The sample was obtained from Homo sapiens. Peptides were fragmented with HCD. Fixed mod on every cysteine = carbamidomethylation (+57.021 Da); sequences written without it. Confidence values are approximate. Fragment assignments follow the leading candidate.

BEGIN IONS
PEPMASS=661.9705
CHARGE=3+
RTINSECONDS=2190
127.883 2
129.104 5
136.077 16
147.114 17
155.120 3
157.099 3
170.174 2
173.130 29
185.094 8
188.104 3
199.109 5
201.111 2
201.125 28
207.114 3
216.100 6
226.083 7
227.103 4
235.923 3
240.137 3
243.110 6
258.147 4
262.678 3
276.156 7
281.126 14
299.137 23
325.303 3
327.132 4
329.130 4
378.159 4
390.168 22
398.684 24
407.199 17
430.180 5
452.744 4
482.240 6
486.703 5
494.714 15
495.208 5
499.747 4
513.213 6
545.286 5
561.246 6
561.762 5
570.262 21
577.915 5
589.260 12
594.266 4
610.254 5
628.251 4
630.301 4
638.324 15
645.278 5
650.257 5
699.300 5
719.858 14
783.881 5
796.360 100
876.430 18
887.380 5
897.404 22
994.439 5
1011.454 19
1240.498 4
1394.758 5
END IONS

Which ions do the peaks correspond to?
129.104 [y1-H2O]; 136.077 [Imm-Y]; 147.114 [y1]; 157.099 [internal SP-CO]; 173.130 [a2]; 185.094 [internal SP]; 188.104 [internal TN-CO]; 199.109 [internal TP]; 201.125 [b2]; 216.100 [internal TN]; 227.103 [internal PE]; 243.110 [internal NQ]; 258.147 [y2-H2O]; 276.156 [y2]; 281.126 [internal PSN-H2O]; 299.137 [internal PSN]; 390.168 [y3-NH3]; 398.684 [y6++]; 407.199 [y3]; 430.180 [internal PSNM]; 570.262 [y4]; 630.301 [b6]; 650.257 [internal PEYME]; 699.300 [y5]; 796.360 [y6]; 897.404 [y7]; 1011.454 [y8]

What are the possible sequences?
ISPSNMTNQNTPEYMEK
Est. probability: 0.99

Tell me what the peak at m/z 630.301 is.
m/z 630.301 is due to b6, that is, the first 6 residues (ISPSNM), charge 1+.

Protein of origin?
Histone deacetylase 2 (HDAC2, Q92769), residues 346 to 362.